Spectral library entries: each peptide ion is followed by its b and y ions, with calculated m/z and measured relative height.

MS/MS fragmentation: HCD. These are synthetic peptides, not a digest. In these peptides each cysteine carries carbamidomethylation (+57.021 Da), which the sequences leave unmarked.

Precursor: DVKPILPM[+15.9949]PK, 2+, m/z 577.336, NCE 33
147.11 20 y1
215.10 40 b2
244.17 170 y2
343.20 20 b3
391.20 20 y3
406.24 200 y7^2
440.25 20 b4
470.29 240 y8^2
488.25 509 y4
519.82 10 y9^2
553.33 10 b5
601.34 130 y5
666.42 40 b6
714.42 70 y6
811.47 999 y7
910.51 20 b8
939.57 40 y8

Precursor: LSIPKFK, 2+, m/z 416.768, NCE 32
147.11 40 y1
201.12 190 b2
260.17 40 y4^2
294.18 320 y2
316.71 20 y5^2
422.28 80 y3
519.33 999 y4
632.41 130 y5
719.45 270 y6

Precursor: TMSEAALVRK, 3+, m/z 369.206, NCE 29
147.11 120 y1
201.64 10 y3^2
233.10 90 b2
258.19 80 y4^2
293.71 90 y5^2
303.21 120 y2
320.13 10 b3
329.22 210 y6^2
393.75 90 y7^2
402.28 420 y3
437.26 519 y8^2
502.78 130 y9^2
515.37 529 y4
520.21 20 b5
586.40 629 y5
657.44 999 y6
786.48 140 y7
873.52 140 y8

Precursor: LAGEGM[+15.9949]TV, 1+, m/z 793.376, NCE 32
118.09 71 y1
185.13 666 b2
219.13 999 y2
242.15 833 b3
366.17 809 y3
371.19 690 b4
423.19 380 y4
552.23 143 y5
575.25 452 b6
609.25 833 y6
676.30 452 b7
680.29 571 y7

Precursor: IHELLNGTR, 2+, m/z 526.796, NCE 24
175.12 20 y1
251.15 619 b2
333.19 20 y3
380.19 220 b3
447.23 80 y4
470.25 999 y8^2
493.28 70 b4
560.32 120 y5
606.36 40 b5
673.40 240 y6
720.40 20 b6
802.44 959 y7
939.50 20 y8

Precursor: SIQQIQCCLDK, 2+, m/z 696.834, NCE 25
147.11 120 y1
201.12 370 b2
262.14 190 y2
329.18 370 b3
375.22 80 y3
412.18 40 y6^2
457.24 380 b4
468.72 70 y7^2
532.75 20 y8^2
535.25 160 y4
570.32 230 b5
596.78 719 y9^2
653.32 40 y10^2
695.29 589 y5
698.38 40 b6
823.34 999 y6
858.41 20 b7
936.43 699 y7
1018.44 10 b8
1064.49 669 y8
1131.53 20 b9
1192.54 390 y9

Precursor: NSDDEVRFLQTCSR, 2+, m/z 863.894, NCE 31
175.12 171 y1
202.08 29 b2
422.18 57 y3
523.23 86 y4
534.27 29 y8^2
583.81 457 y9^2
648.33 771 y10^2
651.29 114 y5
705.84 999 y11^2
763.36 143 y12^2
806.87 114 y13^2
816.35 57 b7
911.44 171 y7
1076.50 86 b9
1204.56 57 b10

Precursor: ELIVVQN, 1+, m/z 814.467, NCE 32
243.13 719 b2
261.12 390 y2
356.22 999 b3
360.19 160 y3
455.29 519 b4
459.26 50 y4
554.35 90 b5

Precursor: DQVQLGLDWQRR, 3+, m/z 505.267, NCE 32
175.12 140 y1
244.09 430 b2
323.18 210 y4^2
343.16 40 b3
380.70 30 y5^2
437.24 30 y6^2
465.75 310 y7^2
522.29 370 y8^2
586.32 559 y9^2
635.85 999 y10^2
645.36 70 y4
699.88 150 y11^2
760.38 10 y5
930.49 20 y7